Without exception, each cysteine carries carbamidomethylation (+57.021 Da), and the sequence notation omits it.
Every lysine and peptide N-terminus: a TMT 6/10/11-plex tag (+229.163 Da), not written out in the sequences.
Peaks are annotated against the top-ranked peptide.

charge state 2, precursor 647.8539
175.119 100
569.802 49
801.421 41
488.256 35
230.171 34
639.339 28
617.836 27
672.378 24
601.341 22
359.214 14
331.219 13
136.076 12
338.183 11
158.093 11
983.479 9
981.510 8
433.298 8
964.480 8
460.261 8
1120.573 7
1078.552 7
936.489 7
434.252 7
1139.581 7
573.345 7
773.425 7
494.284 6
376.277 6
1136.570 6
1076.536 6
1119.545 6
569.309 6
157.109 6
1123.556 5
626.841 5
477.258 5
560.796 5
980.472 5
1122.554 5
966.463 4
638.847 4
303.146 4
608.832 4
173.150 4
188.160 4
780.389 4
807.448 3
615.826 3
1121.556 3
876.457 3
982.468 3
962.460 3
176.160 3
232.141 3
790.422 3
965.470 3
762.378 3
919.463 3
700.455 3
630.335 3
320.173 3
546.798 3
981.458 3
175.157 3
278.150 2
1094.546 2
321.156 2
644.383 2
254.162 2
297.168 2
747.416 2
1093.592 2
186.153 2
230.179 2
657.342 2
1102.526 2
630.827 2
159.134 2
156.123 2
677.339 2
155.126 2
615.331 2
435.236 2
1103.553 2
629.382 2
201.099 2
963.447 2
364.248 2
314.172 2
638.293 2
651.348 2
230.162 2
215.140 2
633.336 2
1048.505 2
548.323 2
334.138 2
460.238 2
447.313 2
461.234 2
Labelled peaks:
- 175.119: y1
- 331.219: y2
- 494.284: y3
- 807.448: y6
- 936.489: y7
- 359.214: b1
- 488.256: b2
- 601.341: b3
- 672.378: b4
- 801.421: b5
- 964.480: b6
- 560.796: b7^2+
- 157.109: y1-H2O
- 158.093: y1-NH3
- 477.258: y3-NH3
- 677.339: y5-NH3
- 790.422: y6-NH3
- 919.463: y7-NH3
- 460.238: y7-NH3^2+
- 1103.553: b7-NH3
- 460.261: a2
- 573.345: a3
- 644.383: a4
- 773.425: a5
- 638.847: precursor-H2O^2+
- 639.339: precursor-NH3^2+
- 314.172: internal EIA
- 320.173: internal YR
- 136.076: immonium Y
- 230.171: tag ion
Putative peptide: EEIAEYRR, probability 0.99
PTMs: only the fixed ones
Formula: C53[13C]4H92N15[15N]O18
Monoisotopic mass: 1293.6880 Da
Precursor mass error: +4.0 ppm
From protein: Neurofilament medium polypeptide (Nefm, P08553)
Organism: Mus musculus
Precursor neutral mass: 1293.693 Da
Residues whose order the peaks leave open: none

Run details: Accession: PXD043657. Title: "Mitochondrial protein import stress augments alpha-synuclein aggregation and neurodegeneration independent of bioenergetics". organism=Mus musculus. Sample details: material: spinal cord, Triton X-100 insoluble fraction; extract: 0.5% Triton X-100 insoluble fraction. Enzymatic digestion was performed using trypsin. The data come from Orbitrap Fusion Lumos.